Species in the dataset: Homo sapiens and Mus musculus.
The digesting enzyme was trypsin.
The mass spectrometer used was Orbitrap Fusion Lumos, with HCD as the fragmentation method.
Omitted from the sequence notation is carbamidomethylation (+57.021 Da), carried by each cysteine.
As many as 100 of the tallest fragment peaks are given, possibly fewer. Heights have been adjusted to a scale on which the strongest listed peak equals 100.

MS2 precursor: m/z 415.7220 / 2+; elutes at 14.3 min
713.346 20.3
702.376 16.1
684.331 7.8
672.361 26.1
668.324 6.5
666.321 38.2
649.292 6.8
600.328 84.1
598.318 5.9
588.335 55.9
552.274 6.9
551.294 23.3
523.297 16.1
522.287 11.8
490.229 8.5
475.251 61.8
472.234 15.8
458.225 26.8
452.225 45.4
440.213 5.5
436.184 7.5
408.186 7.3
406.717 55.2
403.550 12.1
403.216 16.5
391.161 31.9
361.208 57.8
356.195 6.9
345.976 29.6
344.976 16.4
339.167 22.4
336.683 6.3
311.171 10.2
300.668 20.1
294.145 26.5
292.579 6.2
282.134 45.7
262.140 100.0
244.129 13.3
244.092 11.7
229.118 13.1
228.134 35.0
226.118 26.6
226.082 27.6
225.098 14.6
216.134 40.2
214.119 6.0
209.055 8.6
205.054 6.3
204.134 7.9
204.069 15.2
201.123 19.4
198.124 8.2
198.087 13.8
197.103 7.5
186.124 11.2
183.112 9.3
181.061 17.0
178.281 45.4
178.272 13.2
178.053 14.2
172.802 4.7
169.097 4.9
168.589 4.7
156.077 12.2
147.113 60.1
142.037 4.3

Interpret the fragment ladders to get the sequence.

The precursor at m/z 415.7220 with charge 2+ has a neutral mass of 829.429 Da.

The y ladder begins at 19.018 (water plus a proton) and is read from the C-terminus:
y1 147.113: +128.095 = K
y2 262.140: +115.027 = D
y3 361.208: +99.068 = V
y4 475.251: +114.043 = N
y5 588.335: +113.084 = L/I
y6 702.376: +114.041 = N
From the end of the y ladder to the whole peptide (MH+): 128.06 = Q

b series, reading in from the N-terminus, initial value a proton (1.007):
b? 356.195: +355.188 = a stretch of undetermined residues
b? 684.331: +328.136 = a stretch of undetermined residues
From the last b ion up to MH+ less water: 128.10 = K

Match = QNLNVDK, mass (calc.) = 829.429 Da. The steps do not tell L from I, so the letters chosen there are not shown by the ladders.

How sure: high, 99%
Ion assignments:
147.113 → y1
186.124 → int. NV-CO
214.119 → int. NV
225.098 → b2-H2O
226.082 → b2-NH3
228.134 → int. NL
244.129 → y2-H2O
262.140 → y2
339.167 → b3-NH3
356.195 → b3
361.208 → y3
406.717 → prec-H2O 2+
452.225 → b4-H2O
458.225 → y4-NH3
475.251 → y4
551.294 → b5-H2O
552.274 → b5-NH3
588.335 → y5
666.321 → b6-H2O
684.331 → b6
702.376 → y6